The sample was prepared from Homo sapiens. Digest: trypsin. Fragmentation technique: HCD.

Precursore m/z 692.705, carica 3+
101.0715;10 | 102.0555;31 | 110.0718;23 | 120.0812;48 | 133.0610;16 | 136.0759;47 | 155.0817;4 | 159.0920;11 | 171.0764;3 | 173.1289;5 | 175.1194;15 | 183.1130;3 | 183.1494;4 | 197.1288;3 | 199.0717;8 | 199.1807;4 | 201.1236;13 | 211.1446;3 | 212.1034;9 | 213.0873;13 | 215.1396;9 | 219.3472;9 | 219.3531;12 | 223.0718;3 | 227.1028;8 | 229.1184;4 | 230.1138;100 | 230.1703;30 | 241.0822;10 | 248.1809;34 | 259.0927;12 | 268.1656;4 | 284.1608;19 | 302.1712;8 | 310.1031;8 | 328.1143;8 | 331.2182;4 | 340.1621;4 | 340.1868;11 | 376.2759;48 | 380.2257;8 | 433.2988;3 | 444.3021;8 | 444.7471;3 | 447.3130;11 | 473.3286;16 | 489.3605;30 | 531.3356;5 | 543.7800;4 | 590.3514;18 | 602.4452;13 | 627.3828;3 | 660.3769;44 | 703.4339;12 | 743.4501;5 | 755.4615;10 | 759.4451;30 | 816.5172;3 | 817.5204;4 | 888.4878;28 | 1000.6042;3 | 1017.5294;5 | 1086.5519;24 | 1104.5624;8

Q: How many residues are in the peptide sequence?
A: Residue count: 17.

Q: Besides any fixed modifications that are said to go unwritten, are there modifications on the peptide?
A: Yes (a TMT 6/10/11-plex tag on the N-terminus).

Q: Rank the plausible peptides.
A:
  [TMT6plex]-TLSEVEESISTLISQPN, probability 99%

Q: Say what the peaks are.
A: immonium Q 101.0715 | immonium E 102.0555 | y1 133.0610 | y2-H2O 212.1034 | y2-NH3 213.0873 | y2 230.1138 | intact tag 230.1703 | internal IST-H2O 284.1608 | internal IST 302.1712 | b1 331.2182 | y3-H2O 340.1621 | b2 444.3021 | b3 531.3356 | b4 660.3769 | b5 759.4451 | b6 888.4878 | b7 1017.5294 | b8-H2O 1086.5519 | b8 1104.5624

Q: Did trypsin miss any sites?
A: No site was missed.

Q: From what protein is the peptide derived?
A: COMM domain-containing protein 1 (COMMD1, Q8N668), residues 174 to 190.

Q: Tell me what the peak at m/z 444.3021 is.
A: At m/z 444.3021 the ion is b2, which denotes the first 2 residues (TL), charge 1+.

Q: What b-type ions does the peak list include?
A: b1, b2, b3, b4, b5, b6, b7 and b8.